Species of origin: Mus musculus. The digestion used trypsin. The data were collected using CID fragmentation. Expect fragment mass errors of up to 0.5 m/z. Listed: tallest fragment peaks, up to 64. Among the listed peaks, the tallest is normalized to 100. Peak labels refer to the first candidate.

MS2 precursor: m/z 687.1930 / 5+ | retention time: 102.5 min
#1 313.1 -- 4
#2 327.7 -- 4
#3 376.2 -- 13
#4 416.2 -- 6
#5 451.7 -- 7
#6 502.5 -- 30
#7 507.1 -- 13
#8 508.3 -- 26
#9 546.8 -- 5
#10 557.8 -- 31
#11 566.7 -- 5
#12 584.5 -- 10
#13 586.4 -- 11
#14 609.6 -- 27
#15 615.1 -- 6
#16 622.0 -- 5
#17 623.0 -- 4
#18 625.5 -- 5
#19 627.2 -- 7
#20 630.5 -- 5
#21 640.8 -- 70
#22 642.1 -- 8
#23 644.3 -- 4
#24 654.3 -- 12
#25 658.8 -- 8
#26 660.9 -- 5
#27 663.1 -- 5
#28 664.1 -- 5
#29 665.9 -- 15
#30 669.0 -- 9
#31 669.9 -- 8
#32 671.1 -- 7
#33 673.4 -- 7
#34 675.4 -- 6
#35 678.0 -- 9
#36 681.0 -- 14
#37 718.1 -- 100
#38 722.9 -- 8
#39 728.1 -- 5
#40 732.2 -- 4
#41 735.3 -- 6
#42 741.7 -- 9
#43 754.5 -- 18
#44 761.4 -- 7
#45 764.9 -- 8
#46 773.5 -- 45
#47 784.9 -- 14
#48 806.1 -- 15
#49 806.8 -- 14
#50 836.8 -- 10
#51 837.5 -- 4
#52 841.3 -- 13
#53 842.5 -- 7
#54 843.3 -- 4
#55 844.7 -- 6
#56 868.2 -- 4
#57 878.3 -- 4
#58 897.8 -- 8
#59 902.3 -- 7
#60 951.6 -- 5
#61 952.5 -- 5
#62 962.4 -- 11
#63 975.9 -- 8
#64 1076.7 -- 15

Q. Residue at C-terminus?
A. That is lysine (K).

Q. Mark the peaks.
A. 376.2: y1 +K[TMT6plex] | 507.1: y2 +M | 654.3: y3 +F | 640.8: y9^2 | 754.5: y16^3 | 773.5: y17^3 +G | 806.8: y18^3 +V | 902.3: b7 | 508.3: b8^2 +L | 557.8: b9^2 +V | 586.4: b10^2 +G | 784.9: b14^2 | 841.3: b15^2 +L | 897.8: b16^2 +L | 1076.7: b17^2 +K[TMT6plex]

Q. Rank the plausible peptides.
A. [TMT6plex]-SGEC[Carbamidomethyl]PAALVGGINLLLK[TMT6plex]PNTSVQFMK[TMT6plex]
Confidence: 0.99

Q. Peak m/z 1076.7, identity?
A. The peak at m/z 1076.7 is assigned to b17^2, which represents the first 17 residues (SGECPAALVGGINLLLK), charge 2+.

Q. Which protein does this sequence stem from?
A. Fatty acid synthase (Fasn, P19096), residues 177 to 202.

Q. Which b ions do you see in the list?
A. b7, b8, b9, b10, b14, b15, b16 and b17.

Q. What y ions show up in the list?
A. y1, y2, y3, y9, y16, y17 and y18.